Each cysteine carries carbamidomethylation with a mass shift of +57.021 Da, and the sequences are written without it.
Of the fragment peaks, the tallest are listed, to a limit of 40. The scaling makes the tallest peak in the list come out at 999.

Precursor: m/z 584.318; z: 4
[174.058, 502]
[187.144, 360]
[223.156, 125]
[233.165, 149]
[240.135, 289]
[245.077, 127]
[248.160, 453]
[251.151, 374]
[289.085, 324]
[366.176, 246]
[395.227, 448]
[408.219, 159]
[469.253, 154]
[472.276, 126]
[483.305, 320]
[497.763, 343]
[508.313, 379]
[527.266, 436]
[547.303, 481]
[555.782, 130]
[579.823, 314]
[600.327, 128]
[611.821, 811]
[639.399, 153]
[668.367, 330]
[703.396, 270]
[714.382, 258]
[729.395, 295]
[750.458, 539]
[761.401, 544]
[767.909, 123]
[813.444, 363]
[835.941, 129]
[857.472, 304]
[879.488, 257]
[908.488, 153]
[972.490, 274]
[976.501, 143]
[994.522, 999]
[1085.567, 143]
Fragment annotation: 547.303 = y4; 703.396 = y6 +GV; 857.472 = y8 +GP; 972.490 = y9 +D; 1085.567 = y10 +L; 611.821 = y11²⁺ +H; 408.219 = y11³⁺; 668.367 = y12²⁺ +I; 761.401 = y13²⁺ +W; 472.276 = b4; 600.327 = b5 +Q; 714.382 = b6 +N; 813.444 = b7 +V; 767.909 = b13²⁺; 483.305 = y4-CH4SO; 639.399 = y6-CH4SO; 240.135 = b2-H2O; 835.941 = b15-H2O²⁺; 579.823 = parent-H2O⁴⁺; 223.156 = int IH-CO; 251.151 = int IH; 366.176 = int HLD
Plausible peptides:
- KETLQNVWIHLDGPGVM[+15.9949]RPK, 0.95
PTMs: oxidation on M17
Formula: C104H168N30O29S
Calculated monoisotopic mass: 2333.2314 Da
Share of listed intensity explained: 50%
Taxon: Mus musculus
Measured neutral mass: 2333.243 Da
Cleavage: one end was not made by the enzyme
Order taken from the database: K1-L4, G15-V16, M17-K20

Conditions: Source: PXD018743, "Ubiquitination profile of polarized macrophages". In terms of species, the sample is from Mus musculus. Recorded for this sample: material: macrophages; treatment: interleukin-4; extract: K-ε-GG ubiquitin remnant peptide enrichment. Digest: trypsin. The fragmentation method was HCD, and the measurements were made on Q Exactive.